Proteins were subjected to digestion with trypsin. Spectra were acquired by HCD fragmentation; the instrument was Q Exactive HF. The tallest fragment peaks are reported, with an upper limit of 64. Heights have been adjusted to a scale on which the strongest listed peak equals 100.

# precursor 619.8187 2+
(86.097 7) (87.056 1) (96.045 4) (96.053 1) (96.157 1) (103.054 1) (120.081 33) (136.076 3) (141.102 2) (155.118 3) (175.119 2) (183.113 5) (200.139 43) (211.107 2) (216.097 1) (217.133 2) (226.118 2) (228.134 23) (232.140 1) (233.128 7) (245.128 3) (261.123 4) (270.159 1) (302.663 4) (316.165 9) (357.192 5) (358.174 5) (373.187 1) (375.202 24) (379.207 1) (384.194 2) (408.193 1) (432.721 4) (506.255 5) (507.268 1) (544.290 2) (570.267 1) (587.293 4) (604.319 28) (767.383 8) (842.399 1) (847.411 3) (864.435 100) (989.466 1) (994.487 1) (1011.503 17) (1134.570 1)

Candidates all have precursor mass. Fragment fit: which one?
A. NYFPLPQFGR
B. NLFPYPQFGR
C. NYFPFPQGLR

The peptide is NLFPYPQFGR (B). The b and y ions that match come to 6 for A, 14 for B and 1 for C.

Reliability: 99%
Peak assignments: 86.097: immonium L/I | 87.056: a1 | 120.081: immonium F | 136.076: immonium Y | 175.119: y1 | 200.139: a2 | 211.107: b2-NH3 | 217.133: int. FP-CO | 226.118: int. PQ | 228.134: b2 | 232.140: y2 | 233.128: int. PY-CO | 245.128: int. FP | 261.123: int. PY | 302.663: y5++ | 357.192: b3-H2O | 358.174: b3-NH3 | 373.187: int. PQF | 375.202: b3 | 379.207: y3 | 384.194: y6++ | 408.193: int. FPY | 432.721: y7++ | 506.255: y8++ | 507.268: y4 | 587.293: y5-NH3 | 604.319: y5 | 767.383: y6 | 847.411: y7-NH3 | 864.435: y7 | 1011.503: y8